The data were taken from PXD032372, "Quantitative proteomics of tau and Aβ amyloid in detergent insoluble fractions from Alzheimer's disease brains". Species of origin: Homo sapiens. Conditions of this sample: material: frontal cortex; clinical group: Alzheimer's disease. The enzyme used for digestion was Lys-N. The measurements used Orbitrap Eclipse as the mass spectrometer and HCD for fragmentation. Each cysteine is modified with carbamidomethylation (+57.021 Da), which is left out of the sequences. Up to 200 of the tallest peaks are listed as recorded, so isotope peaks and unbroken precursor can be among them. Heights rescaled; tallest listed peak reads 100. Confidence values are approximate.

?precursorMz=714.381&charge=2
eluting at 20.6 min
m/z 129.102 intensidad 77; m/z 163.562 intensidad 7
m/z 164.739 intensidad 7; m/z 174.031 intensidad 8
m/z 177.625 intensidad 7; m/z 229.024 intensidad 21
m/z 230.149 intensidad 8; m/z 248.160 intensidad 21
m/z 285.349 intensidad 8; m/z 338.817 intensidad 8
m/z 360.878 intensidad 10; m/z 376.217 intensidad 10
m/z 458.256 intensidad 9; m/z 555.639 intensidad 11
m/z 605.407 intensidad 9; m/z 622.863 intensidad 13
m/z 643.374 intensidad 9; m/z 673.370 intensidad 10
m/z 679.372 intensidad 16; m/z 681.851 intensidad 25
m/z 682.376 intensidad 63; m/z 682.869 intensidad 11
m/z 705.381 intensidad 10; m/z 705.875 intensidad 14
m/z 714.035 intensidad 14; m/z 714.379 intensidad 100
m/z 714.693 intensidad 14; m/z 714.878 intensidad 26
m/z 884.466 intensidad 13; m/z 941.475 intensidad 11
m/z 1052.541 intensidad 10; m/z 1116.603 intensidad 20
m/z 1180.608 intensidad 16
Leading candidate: KTKEGVM(+15.99)YVGAKT (confident)
Chemical formula: C62H106N16O20S | Protein: Gamma-synuclein (SNCG, O76070) | Location: 32-44 | Taxon: Homo sapiens | Measured neutral mass: 1426.747 Da
Fragment assignments:
| m/z | ion |
|---|---|
| 230.149 | b2 |
| 248.160 | y2 |
| 376.217 | y4 |
| 458.256 | y5-NH3 |
| 643.374 | b6 |
| 682.376 | precursor-CH4SO++ |
| 705.381 | precursor-H2O++ |
| 705.875 | precursor-NH3++ |
| 714.379 | precursor++ |
| 714.878 | precursor++ iso1 |
| 941.475 | y9 |
| 1052.541 | b9 |
| 1116.603 | b11-CH4SO |
| 1180.608 | b11 |